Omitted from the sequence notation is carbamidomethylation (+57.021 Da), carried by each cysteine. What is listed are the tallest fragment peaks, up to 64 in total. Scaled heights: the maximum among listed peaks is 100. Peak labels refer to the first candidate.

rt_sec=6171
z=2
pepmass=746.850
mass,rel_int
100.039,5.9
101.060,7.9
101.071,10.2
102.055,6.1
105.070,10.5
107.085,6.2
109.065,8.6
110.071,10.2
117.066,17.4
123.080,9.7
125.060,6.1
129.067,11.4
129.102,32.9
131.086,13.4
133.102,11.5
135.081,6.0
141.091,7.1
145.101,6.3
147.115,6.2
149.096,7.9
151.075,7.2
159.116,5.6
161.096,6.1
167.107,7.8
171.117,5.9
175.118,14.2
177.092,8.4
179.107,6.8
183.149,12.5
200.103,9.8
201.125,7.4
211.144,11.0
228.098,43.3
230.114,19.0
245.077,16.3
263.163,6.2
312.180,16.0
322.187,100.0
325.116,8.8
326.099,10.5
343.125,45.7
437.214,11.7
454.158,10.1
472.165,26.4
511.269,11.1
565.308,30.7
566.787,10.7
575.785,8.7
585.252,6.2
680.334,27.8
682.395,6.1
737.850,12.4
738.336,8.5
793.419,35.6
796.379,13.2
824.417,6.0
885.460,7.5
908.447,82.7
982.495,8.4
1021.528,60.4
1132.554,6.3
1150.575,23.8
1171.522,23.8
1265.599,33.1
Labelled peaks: b1 100.039 | Imm-Q 101.071 | Imm-E 102.055 | y1 175.118 | a2 200.103 | b2 228.098 | DE internal 245.077 | y2 322.187 | b3-H2O 325.116 | b3-NH3 326.099 | b3 343.125 | y3 437.214 | b4-H2O 454.158 | b4 472.165 | y8++ 511.269 | y4 565.308 | y9-H2O++ 566.787 | y9++ 575.785 | b5 585.252 | y5 680.334 | precursor-H2O++ 737.850 | precursor-NH3++ 738.336 | y6 793.419 | y7 908.447 | y8 1021.528 | y9-H2O 1132.554 | y9 1150.575 | b10 1171.522 | y10 1265.599
Match: (+27.99)-AQDELDIDKDFR [0.85]; else none of these [0.15]
Modified residues: formylation on the N-terminus | Elemental formula: C63H97N17O25 | Bond coverage: 11 of 11 | Source protein: Mitochondrial inner membrane m-AAA protease component YTA12 (YTA12, P40341) | Protein positions: 269-280 | Protein's organism: Saccharomyces cerevisiae | Neutral mass: 1491.685 Da

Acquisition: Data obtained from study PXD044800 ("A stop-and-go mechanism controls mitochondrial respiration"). Species sampled: Saccharomyces cerevisiae. The sample: material: mitochondria. Digestion of the proteins employed trypsin. Instrument for these spectra: Orbitrap Exploris 480.